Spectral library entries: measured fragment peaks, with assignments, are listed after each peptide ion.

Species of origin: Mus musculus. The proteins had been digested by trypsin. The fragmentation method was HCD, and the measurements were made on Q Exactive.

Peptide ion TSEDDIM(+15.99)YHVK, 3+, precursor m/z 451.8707
    102.055; 19 (Imm-E)
    110.072; 96 (Imm-H)
    116.071; 20
    120.081; 26
    129.102; 69 (y1-H2O)
    130.086; 37 (y1-NH3)
    136.076; 32 (Imm-Y)
    143.082; 26
    147.113; 68 (y1)
    161.092; 68 (a2)
    171.076; 30 (b2-H2O)
    175.119; 41
    183.113; 18
    185.165; 100
    189.087; 76 (b2)
    199.181; 65
    200.139; 66
    201.123; 23
    213.161; 20
    217.082; 35
    231.112; 18
    246.181; 32 (y2)
    288.203; 19
    301.129; 21
    321.196; 20
    357.249; 27
    358.253; 31
    369.224; 26
    383.241; 27 (y3)
    419.240; 31
    546.305; 35 (y4)
    559.823; 27
    573.341; 20
    629.340; 37 (y5-CH4SO)
    676.391; 41
    677.356; 95
    688.371; 45
    689.372; 90
    693.339; 37 (y5)
    802.452; 24
Confidence: 99%